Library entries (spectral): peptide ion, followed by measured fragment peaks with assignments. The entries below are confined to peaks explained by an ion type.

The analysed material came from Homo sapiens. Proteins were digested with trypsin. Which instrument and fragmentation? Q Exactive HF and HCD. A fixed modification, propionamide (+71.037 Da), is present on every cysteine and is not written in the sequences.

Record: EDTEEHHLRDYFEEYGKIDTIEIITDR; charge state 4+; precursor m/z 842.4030
mass_to_charge = 245.077, height = 7, annotation = b2+;
mass_to_charge = 391.193, height = 16, annotation = y3+;
mass_to_charge = 504.279, height = 33, annotation = y4+;
mass_to_charge = 617.362, height = 44, annotation = y5+;
mass_to_charge = 631.770, height = 9, annotation = b10++;
mass_to_charge = 713.296, height = 7, annotation = b11++;
mass_to_charge = 728.395, height = 8, annotation = y6-H2O+;
mass_to_charge = 741.261, height = 8, annotation = b6+;
mass_to_charge = 746.404, height = 100, annotation = y6+;
mass_to_charge = 803.023, height = 6, annotation = b19+++;
mass_to_charge = 830.416, height = 6, annotation = y20+++;
mass_to_charge = 837.897, height = 23, annotation = precursor-H2O++++;
mass_to_charge = 838.146, height = 39, annotation = precursor-NH3++++;
mass_to_charge = 838.397, height = 39, annotation = precursor-NH3++++ M+1;
mass_to_charge = 851.354, height = 13, annotation = b13++;
mass_to_charge = 859.500, height = 30, annotation = y7+;
mass_to_charge = 876.118, height = 8, annotation = y21+++;
mass_to_charge = 878.329, height = 6, annotation = b7+;
mass_to_charge = 906.878, height = 12, annotation = b14-H2O++;
mass_to_charge = 915.885, height = 20, annotation = b14++;
mass_to_charge = 921.794, height = 6, annotation = y22+++;
mass_to_charge = 960.539, height = 38, annotation = y8+;
mass_to_charge = 971.491, height = 7, annotation = y16++;
mass_to_charge = 988.413, height = 6, annotation = b15-H2O++;
mass_to_charge = 997.411, height = 8, annotation = b15++;
mass_to_charge = 1016.922, height = 13, annotation = b16-H2O++;
mass_to_charge = 1017.410, height = 12, annotation = b16-NH3++;
mass_to_charge = 1025.927, height = 28, annotation = b16++;
mass_to_charge = 1041.512, height = 6, annotation = y25+++;
mass_to_charge = 1057.546, height = 6, annotation = y9-H2O+;
mass_to_charge = 1075.562, height = 73, annotation = y9+;
mass_to_charge = 1080.984, height = 9, annotation = b17-H2O++;
mass_to_charge = 1081.463, height = 10, annotation = b17-NH3++;
mass_to_charge = 1089.975, height = 12, annotation = b17++;
mass_to_charge = 1090.480, height = 20, annotation = b17++ M+1;
mass_to_charge = 1137.516, height = 6, annotation = b18-H2O++;
mass_to_charge = 1146.504, height = 8, annotation = b18++;
mass_to_charge = 1188.650, height = 33, annotation = y10+;
mass_to_charge = 1246.049, height = 5, annotation = b20-NH3++
Est. probability: 99%

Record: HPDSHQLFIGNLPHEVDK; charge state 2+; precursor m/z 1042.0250
mass_to_charge = 235.119, height = 49, annotation = b2+;
mass_to_charge = 332.136, height = 27, annotation = b3-H2O+;
mass_to_charge = 350.148, height = 7, annotation = b3+;
mass_to_charge = 364.161, height = 8, annotation = int(PHE);
mass_to_charge = 437.177, height = 5, annotation = b4+;
mass_to_charge = 463.231, height = 7, annotation = int(PHEV);
mass_to_charge = 490.252, height = 11, annotation = y4+;
mass_to_charge = 565.236, height = 5, annotation = int(PDSHQ);
mass_to_charge = 574.239, height = 6, annotation = b5+;
mass_to_charge = 578.256, height = 12, annotation = int(PHEVD);
mass_to_charge = 627.308, height = 8, annotation = y5+;
mass_to_charge = 678.322, height = 6, annotation = int(PDSHQL);
mass_to_charge = 702.299, height = 8, annotation = b6+;
mass_to_charge = 706.354, height = 8, annotation = y6-H2O+;
mass_to_charge = 724.364, height = 64, annotation = y6+;
mass_to_charge = 788.392, height = 6, annotation = b14-H2O++;
mass_to_charge = 797.397, height = 12, annotation = b14++;
mass_to_charge = 815.380, height = 11, annotation = b7+;
mass_to_charge = 837.446, height = 8, annotation = y7+;
mass_to_charge = 852.916, height = 15, annotation = b15-H2O++;
mass_to_charge = 861.917, height = 21, annotation = b15++;
mass_to_charge = 867.450, height = 17, annotation = y15++;
mass_to_charge = 902.456, height = 7, annotation = b16-H2O++;
mass_to_charge = 911.470, height = 14, annotation = b16++;
mass_to_charge = 934.467, height = 5, annotation = y8-NH3+;
mass_to_charge = 951.491, height = 7, annotation = y8+;
mass_to_charge = 959.960, height = 13, annotation = b17-H2O++;
mass_to_charge = 962.455, height = 13, annotation = b8+;
mass_to_charge = 964.486, height = 6, annotation = y17-H2O++;
mass_to_charge = 964.987, height = 8, annotation = y17-NH3++;
mass_to_charge = 968.972, height = 15, annotation = b17++;
mass_to_charge = 973.497, height = 34, annotation = y17++;
mass_to_charge = 1008.509, height = 32, annotation = y9+;
mass_to_charge = 1033.017, height = 100, annotation = precursor-H2O++;
mass_to_charge = 1075.538, height = 16, annotation = b9+;
mass_to_charge = 1121.604, height = 15, annotation = y10+;
mass_to_charge = 1228.598, height = 5, annotation = b11-H2O+;
mass_to_charge = 1246.614, height = 7, annotation = b11+;
mass_to_charge = 1268.665, height = 21, annotation = y11+;
mass_to_charge = 1331.693, height = 7, annotation = a12+;
mass_to_charge = 1341.676, height = 17, annotation = b12-H2O+;
mass_to_charge = 1359.683, height = 35, annotation = b12+;
mass_to_charge = 1381.756, height = 18, annotation = y12+;
mass_to_charge = 1492.797, height = 6, annotation = y13-NH3+;
mass_to_charge = 1509.809, height = 9, annotation = y13+;
mass_to_charge = 1593.802, height = 6, annotation = b14+;
mass_to_charge = 1733.903, height = 21, annotation = y15+;
mass_to_charge = 1831.915, height = 8, annotation = y16-NH3+;
mass_to_charge = 1848.929, height = 19, annotation = y16+
Est. probability: 99%

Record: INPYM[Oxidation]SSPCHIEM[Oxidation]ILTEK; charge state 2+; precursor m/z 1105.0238
mass_to_charge = 228.135, height = 24, annotation = b2+;
mass_to_charge = 258.145, height = 7, annotation = y2-H2O+;
mass_to_charge = 276.156, height = 8, annotation = y2+;
mass_to_charge = 325.186, height = 5, annotation = b3+;
mass_to_charge = 377.204, height = 33, annotation = y3+;
mass_to_charge = 408.159, height = 24, annotation = int(PYM[Oxidation]);
mass_to_charge = 460.255, height = 6, annotation = a4+;
mass_to_charge = 488.250, height = 6, annotation = b4+;
mass_to_charge = 490.289, height = 22, annotation = y4+;
mass_to_charge = 495.191, height = 6, annotation = int(PYM[Oxidation]S);
mass_to_charge = 582.222, height = 9, annotation = int(PYM[Oxidation]SS);
mass_to_charge = 603.368, height = 7, annotation = y5+;
mass_to_charge = 635.282, height = 6, annotation = b5+;
mass_to_charge = 722.313, height = 6, annotation = b6+;
mass_to_charge = 750.404, height = 8, annotation = y6+;
mass_to_charge = 791.336, height = 6, annotation = b7-H2O+;
mass_to_charge = 803.841, height = 10, annotation = b13++;
mass_to_charge = 809.349, height = 6, annotation = b7+;
mass_to_charge = 860.385, height = 5, annotation = b14++;
mass_to_charge = 861.404, height = 6, annotation = y14++;
mass_to_charge = 879.451, height = 11, annotation = y7+;
mass_to_charge = 959.458, height = 100, annotation = y16-CH4SO++;
mass_to_charge = 982.454, height = 8, annotation = y16-H2O++;
mass_to_charge = 991.458, height = 78, annotation = y16++;
mass_to_charge = 992.515, height = 8, annotation = y8+;
mass_to_charge = 1016.482, height = 9, annotation = y17-CH4SO++;
mass_to_charge = 1048.478, height = 11, annotation = y17++;
mass_to_charge = 1073.022, height = 63, annotation = precursor-CH4SO++;
mass_to_charge = 1129.585, height = 7, annotation = y9+;
mass_to_charge = 1303.623, height = 5, annotation = y10+;
mass_to_charge = 1330.610, height = 5, annotation = b11+;
mass_to_charge = 1336.692, height = 31, annotation = y11-CH4SO+;
mass_to_charge = 1382.683, height = 6, annotation = y11-H2O+;
mass_to_charge = 1400.695, height = 44, annotation = y11+;
mass_to_charge = 1423.720, height = 8, annotation = y12-CH4SO+;
mass_to_charge = 1459.644, height = 6, annotation = b12+;
mass_to_charge = 1487.729, height = 13, annotation = y12+;
mass_to_charge = 1574.764, height = 21, annotation = y13+;
mass_to_charge = 1606.693, height = 6, annotation = b13+;
mass_to_charge = 1655.755, height = 7, annotation = b14-CH4SO+;
mass_to_charge = 1721.780, height = 9, annotation = y14+;
mass_to_charge = 1832.854, height = 6, annotation = b15+
Est. probability: 99%